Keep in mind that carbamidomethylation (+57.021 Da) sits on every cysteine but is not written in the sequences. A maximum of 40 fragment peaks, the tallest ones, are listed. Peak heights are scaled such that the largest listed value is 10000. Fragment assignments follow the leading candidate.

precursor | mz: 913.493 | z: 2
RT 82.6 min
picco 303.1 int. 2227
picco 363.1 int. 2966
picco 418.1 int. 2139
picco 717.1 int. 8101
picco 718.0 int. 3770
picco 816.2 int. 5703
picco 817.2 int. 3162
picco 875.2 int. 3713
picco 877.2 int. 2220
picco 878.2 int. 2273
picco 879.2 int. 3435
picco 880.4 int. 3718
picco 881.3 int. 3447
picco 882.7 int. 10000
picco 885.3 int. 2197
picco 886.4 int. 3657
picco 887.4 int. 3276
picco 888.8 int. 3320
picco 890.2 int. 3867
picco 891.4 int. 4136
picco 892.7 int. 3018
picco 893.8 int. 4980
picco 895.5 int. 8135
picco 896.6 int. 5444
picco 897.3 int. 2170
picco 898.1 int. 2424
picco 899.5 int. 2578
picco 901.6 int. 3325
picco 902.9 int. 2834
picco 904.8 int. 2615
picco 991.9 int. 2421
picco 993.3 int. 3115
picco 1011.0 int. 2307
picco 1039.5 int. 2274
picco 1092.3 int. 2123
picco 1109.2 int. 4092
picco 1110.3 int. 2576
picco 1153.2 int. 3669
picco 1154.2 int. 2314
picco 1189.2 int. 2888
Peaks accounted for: y2 at 303.1; y3 at 418.1; y6 at 717.1; y6 13C at 718.0; y7 at 816.2; y7 13C at 817.2; b7 at 897.3; b9-NH3 at 1092.3
Candidate peptides:
1. QIWNLELLVDAIDQR - probable, 90%
Mods: none
Formula: C82H132N22O25
Theoretical neutral mass: 1824.9734 Da
Matched intensity: 21%
Observed mass: 1824.971 Da

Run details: Proteolysis: trypsin. The fragmentation method was CID. Expect fragment mass errors of up to 0.5 m/z.